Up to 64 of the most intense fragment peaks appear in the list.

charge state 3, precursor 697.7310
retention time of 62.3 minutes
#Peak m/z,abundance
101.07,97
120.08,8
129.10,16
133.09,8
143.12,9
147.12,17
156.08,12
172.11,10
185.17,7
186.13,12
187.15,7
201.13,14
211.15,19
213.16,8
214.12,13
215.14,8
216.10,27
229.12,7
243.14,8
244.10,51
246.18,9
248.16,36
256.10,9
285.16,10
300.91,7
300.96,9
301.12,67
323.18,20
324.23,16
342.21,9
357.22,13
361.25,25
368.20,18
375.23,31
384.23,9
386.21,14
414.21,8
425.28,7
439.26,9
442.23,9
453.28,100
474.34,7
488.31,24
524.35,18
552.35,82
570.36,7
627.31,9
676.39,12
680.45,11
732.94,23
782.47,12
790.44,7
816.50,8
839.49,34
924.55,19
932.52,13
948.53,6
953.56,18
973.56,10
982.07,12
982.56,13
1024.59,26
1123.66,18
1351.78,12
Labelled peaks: a1 = 101.07, y1-H2O = 129.10, y1 = 147.12, internal-VL-CO = 185.17, internal-NV-CO = 186.13, internal-IT-CO = 187.15, internal-LD-CO = 201.13, internal-VL = 213.16, internal-NV = 214.12, internal-IT = 215.14, a2 = 216.10, internal-LD = 229.12, b2 = 244.10, y2 = 248.16, internal-GIN = 285.16, b3 = 301.12, internal-LDI = 342.21, y3 = 361.25, internal-GINV = 384.23, a4 = 386.21, b4 = 414.21, internal-NVLD = 442.23, y4 = 474.34, b6 = 627.31, y12^2 = 676.39, y13^2 = 732.94, y14^2 = 782.47, y7 = 816.50, y15^2 = 839.49, y17^2 = 924.55, y8 = 953.56, y18^2 = 982.07, y9 = 1024.59, y10 = 1123.66, y12 = 1351.78
Best hit: (cam)-ADGINVLDIVAHDNLIITK
Estimated probability: 0.70
Not ruled out: none of these (0.30)
Precursor neutral mass: 2090.171 Da

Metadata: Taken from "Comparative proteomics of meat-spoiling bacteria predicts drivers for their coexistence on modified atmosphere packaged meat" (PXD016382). The proteins had been digested by trypsin. Precursors were fragmented using HCD; instrument: Q Exactive HF-X.